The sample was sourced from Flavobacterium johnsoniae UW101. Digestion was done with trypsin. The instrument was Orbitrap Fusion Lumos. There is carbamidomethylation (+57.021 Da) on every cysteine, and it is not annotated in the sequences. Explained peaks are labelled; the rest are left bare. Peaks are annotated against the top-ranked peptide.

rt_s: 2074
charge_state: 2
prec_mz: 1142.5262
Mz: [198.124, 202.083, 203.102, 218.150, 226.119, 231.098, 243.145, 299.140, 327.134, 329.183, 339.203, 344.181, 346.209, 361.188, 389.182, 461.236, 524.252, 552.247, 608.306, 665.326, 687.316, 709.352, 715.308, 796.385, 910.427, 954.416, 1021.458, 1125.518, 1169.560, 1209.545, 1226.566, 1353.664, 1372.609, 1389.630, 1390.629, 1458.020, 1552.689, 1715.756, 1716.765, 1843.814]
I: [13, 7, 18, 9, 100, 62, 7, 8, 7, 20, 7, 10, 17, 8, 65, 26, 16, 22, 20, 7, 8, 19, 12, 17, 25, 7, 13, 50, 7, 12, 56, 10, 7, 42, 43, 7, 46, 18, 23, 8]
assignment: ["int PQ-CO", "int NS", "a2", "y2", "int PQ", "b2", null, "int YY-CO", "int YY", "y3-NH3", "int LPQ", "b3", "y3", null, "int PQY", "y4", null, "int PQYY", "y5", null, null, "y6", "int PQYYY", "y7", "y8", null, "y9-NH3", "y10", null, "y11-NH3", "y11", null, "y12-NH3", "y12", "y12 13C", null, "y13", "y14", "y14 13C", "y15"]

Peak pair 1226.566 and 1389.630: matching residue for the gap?
The gap is 163.064, which matches tyrosine (Y), residue mass 163.063.

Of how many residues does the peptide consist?
Length: 19 residues.

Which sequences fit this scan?
TELPQYYYTSQNSTFDQAK [99%]